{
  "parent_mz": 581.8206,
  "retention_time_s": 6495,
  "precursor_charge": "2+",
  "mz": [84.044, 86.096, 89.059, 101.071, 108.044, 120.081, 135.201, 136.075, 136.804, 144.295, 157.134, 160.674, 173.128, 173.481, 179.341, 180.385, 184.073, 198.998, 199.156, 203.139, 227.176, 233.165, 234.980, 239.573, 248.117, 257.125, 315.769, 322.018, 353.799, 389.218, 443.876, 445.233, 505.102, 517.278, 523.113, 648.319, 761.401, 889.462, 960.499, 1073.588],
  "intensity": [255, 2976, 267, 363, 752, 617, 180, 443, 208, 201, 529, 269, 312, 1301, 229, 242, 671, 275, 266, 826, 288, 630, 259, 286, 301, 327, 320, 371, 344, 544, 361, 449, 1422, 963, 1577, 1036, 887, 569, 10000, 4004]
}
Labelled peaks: 84.044 is immonium Q-NH3 | 86.096 is immonium L/I | 101.071 is immonium Q | 120.081 is immonium F | 203.139 is y2 | 233.165 is a2 | 257.125 is int QQ | 389.218 is b3 | 517.278 is b4 | 648.319 is b5 | 761.401 is b6 | 889.462 is b7 | 960.499 is b8 | 1073.588 is b9
Top candidate: FIQQMLQALA
Probability correct: 99%
Elemental formula: C53H87N13O14S; Precursor mass error: +4.3 ppm; Intensity explained: 66%; Bond coverage: 7 of 9; Protein: Ubiquilin-1 (UBQLN1, Q9UMX0); Position in protein: 525-534; Organism: Homo sapiens; Observed mass: 1161.627 Da

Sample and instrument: The biological material was derived from Homo sapiens. Sample conditions: run type: fraction series; strain: SK-N-MC expressing HLA-A*02:01; material: cells; health: Ewing sarcoma; treatment: untreated; extract: HLA class I peptides (bb7.2 immunoprecipitation); fraction: 4. Enzyme: none (no digestion step). These spectra were measured on Orbitrap Fusion.